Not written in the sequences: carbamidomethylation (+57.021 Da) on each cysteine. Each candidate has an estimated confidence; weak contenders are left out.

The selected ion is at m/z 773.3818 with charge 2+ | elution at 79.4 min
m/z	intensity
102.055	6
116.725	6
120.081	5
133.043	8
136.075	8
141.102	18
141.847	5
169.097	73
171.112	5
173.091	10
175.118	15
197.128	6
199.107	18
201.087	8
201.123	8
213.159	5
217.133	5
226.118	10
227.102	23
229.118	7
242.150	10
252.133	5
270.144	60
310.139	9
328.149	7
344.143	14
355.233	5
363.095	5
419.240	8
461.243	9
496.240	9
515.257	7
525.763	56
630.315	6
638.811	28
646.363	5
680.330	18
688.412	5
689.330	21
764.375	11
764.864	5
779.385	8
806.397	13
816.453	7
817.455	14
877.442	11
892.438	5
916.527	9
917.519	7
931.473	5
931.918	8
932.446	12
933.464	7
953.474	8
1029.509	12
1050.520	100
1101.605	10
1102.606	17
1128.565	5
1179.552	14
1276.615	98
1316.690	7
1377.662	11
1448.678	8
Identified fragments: y1 +R 175.118, y3 +ML 419.240, y5 +QV 646.363, y6 +C 806.397, y7 +F 953.474, y8 +P 1050.520, y8^2 525.763, y9 +E 1179.552, y10 +P 1276.615, y10^2 638.811, y11 +T 1377.662, y11^2 689.330, b2 +PA 169.097, b3 +T 270.144, b5 +PE 496.240, y11-H2O^2 680.330, b3-H2O 252.133, a2 141.102, a3 242.150, prec-H2O^2 764.375, prec-NH3^2 764.864, int(TP-CO) 171.112, int(AT) 173.091, int(TP) 199.107, int(PE) 227.102, int(TPE-H2O) 310.139, int(TPE) 328.149, E immonium 102.055, F immonium 120.081, C(cam) immonium 133.043
Proposed peptide: PATPEPFCQVMLR
Confidence: very high
Competing matches: none
Modifications: only the fixed ones | Molecular formula: C68H108N18O19S2 | Protein's organism: Marchantia polymorpha | Observed mass: 1544.749 Da

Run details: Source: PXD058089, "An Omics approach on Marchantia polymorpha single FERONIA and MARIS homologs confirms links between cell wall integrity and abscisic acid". The sample derives from Marchantia polymorpha. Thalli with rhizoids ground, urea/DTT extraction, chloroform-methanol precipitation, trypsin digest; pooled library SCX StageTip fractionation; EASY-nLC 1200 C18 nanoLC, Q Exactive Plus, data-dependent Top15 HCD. For digestion, trypsin was used. Instrument: Q Exactive Plus (fragmentation by HCD).